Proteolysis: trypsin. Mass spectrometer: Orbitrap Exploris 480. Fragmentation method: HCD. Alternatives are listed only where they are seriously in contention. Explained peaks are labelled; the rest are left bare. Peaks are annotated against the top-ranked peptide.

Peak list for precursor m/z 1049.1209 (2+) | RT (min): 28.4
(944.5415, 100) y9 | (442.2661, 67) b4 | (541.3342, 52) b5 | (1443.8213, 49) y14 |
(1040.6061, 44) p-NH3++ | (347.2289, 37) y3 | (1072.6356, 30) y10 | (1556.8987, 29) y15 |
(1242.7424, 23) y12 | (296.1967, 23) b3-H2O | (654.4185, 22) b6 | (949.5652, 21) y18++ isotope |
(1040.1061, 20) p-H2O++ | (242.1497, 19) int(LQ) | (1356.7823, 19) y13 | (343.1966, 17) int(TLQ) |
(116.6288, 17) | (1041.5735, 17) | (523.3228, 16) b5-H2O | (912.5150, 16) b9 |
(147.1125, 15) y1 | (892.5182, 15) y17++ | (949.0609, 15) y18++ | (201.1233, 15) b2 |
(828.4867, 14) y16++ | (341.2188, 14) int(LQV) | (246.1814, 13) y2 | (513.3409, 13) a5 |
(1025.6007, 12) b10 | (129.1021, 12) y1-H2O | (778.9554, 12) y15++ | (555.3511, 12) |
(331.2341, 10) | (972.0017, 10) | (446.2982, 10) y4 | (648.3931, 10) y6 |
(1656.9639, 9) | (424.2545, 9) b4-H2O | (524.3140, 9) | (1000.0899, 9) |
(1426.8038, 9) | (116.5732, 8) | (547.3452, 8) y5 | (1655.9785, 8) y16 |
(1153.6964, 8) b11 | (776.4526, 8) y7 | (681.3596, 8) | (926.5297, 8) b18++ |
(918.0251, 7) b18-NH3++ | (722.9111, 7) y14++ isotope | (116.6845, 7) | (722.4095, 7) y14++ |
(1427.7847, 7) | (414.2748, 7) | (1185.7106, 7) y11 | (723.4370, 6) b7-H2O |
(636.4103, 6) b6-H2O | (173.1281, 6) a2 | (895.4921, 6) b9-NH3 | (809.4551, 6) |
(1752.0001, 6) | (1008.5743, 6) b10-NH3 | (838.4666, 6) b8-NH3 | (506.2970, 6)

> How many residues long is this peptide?
It has 20 residues.

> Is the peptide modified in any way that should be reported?
No modification to report.

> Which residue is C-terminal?
Lysine (K).

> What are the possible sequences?
VTLQVISNGLKPAQTTVTVK (0.99)

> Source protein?
Glycoside hydrolase family 2 sugar binding (Amuc_0290, B2UMS6), residues 967 to 986.

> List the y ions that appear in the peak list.
y1, y2, y3, y4, y5, y6, y7, y9, y10, y11, y12, y13, y14, y15, y16, y17 and y18.

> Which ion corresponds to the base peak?
The annotation at m/z 944.5415 is y9, which stands for the last 9 residues (PAQTTVTVK), charge 1+.